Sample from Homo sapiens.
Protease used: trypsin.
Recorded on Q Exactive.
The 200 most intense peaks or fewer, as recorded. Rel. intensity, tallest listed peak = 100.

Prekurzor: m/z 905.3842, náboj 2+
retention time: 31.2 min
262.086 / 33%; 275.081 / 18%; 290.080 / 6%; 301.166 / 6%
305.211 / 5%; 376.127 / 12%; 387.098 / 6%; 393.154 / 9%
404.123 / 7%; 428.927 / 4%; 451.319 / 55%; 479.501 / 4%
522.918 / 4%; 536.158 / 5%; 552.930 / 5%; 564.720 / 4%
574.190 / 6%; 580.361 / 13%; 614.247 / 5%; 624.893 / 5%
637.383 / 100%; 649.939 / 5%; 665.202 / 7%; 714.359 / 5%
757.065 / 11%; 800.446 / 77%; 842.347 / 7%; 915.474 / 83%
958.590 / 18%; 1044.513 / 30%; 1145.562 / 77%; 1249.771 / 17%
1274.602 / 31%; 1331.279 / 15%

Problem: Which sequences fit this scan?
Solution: TC[Carbamidomethyl]NC[Carbamidomethyl]ETEDYGEK[TMTpro]
Confidence in the match: 99%

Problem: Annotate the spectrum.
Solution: 637.383 y3, 915.474 y5, 1145.562 y7, 800.446 y4, 451.319 y1, 262.086 b2, 1274.602 y8, 1044.513 y6, 275.081 int C[Carbamidomethyl]N, 580.361 y2, 376.127 b3, 404.123 int NC[Carbamidomethyl]E, 665.202 b5, 290.080 int C[Carbamidomethyl]E, 536.158 b4, 305.211 intact tag

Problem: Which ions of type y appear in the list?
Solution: y1, y2, y3, y4, y5, y6, y7 and y8.